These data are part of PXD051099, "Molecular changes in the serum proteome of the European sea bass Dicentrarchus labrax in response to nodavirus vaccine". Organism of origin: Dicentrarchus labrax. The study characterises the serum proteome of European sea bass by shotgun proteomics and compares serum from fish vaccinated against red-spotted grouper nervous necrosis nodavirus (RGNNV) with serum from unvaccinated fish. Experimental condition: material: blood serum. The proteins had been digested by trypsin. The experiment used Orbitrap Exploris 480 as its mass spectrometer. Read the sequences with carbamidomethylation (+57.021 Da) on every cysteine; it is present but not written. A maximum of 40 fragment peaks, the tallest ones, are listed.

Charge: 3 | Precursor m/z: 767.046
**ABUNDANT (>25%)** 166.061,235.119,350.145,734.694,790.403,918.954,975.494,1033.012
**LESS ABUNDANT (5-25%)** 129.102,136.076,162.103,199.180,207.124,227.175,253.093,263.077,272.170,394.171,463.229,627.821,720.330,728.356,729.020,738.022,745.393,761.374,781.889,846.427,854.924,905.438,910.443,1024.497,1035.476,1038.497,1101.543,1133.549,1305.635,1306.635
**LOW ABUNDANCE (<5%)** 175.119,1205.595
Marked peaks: 175.119 y1 +R, 272.170 y2 +P, 745.393 y5 +WMR, 627.821 y9(2+), 790.403 y12(2+) +PVE, 854.924 y13(2+) +E, 918.954 y14(2+) +Q, 975.494 y15(2+) +I, 1033.012 y16(2+) +D, 1101.543 y17(2+) +H, 734.694 y17(3+), 235.119 b2 +PH, 350.145 b3 +D, 463.229 b4 +I, 720.330 b6 +QE, 781.889 y12-NH3(2+), 910.443 y14-NH3(2+), 1024.497 y16-NH3(2+), 207.124 a2, 761.374 prec-NH3(3+), 253.093 int. HD
Leading candidate: PHDIQEPVECLHVWMRPR
Estimated confidence: 0.99
Modifications: only the fixed ones
Calculated monoisotopic mass: 2298.1150 Da
Bond coverage: 10 of 17
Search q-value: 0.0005
Neutral mass: 2298.116 Da
Order not fixed by the main ion series: P7-E9, C10-V13, W14-R16